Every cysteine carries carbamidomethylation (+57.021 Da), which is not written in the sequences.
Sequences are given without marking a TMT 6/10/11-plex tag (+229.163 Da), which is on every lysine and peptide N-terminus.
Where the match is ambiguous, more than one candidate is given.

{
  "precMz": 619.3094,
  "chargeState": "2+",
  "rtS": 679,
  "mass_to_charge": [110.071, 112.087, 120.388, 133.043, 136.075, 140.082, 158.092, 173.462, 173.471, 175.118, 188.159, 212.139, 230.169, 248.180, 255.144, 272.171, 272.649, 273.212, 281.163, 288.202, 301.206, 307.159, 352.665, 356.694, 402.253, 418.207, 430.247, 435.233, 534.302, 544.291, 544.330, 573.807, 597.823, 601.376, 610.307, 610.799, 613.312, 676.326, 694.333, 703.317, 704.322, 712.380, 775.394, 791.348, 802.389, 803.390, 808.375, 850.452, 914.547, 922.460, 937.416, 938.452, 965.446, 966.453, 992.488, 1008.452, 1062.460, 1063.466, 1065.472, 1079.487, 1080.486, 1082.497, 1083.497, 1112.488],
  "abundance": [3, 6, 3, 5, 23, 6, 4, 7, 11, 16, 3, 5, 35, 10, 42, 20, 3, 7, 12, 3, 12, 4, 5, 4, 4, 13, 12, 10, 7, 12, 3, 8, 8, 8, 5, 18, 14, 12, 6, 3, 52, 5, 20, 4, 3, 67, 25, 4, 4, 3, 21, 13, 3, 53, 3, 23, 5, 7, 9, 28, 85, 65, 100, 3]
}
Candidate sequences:
1. AENCVYPR, high, 99%
Modified residues: only the fixed ones
Error: -6.6 ppm
Cleavages seen: 7 of 7
Source protein: DUF8032 domain-containing protein (CTHT_0013980, G0S1L0)
Protein positions: 320-327
Order taken from the database: none
Fragment annotation:
112.087  imm R-NH3
133.043  imm C(cam)
136.075  imm Y
158.092  y1-NH3
175.118  y1
230.169  intact tag
255.144  y2-NH3
272.171  y2
273.212  a1
301.206  b1
402.253  a2
418.207  y3-NH3
430.247  b2
435.233  y3
534.302  y4
544.291  b3
610.307  p-H2O 2+
610.799  p-NH3 2+
676.326  a4
694.333  y5
704.322  b4
775.394  a5
791.348  y6-NH3
803.390  b5
808.375  y6
937.416  y7
938.452  a6
966.453  b6

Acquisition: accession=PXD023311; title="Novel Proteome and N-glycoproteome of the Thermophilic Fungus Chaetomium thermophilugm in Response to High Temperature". Sample from Thermochaetoides thermophila. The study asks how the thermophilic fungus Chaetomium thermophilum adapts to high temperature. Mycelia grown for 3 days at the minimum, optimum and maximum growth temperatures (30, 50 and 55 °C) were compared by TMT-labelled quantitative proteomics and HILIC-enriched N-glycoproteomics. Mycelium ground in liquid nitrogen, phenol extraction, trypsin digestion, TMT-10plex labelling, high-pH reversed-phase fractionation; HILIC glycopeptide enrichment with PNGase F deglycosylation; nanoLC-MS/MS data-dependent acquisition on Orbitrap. Recorded for this sample: strain: CGMCC 3.17990; material: mycelium; medium: CCM medium; time: 3 days growth; temperature: 30, 50 and 55 °C mixed in one TMT set; fraction: 14. Proteins were cut into peptides with trypsin. The fragmentation method was HCD, and the measurements were made on Q Exactive Plus.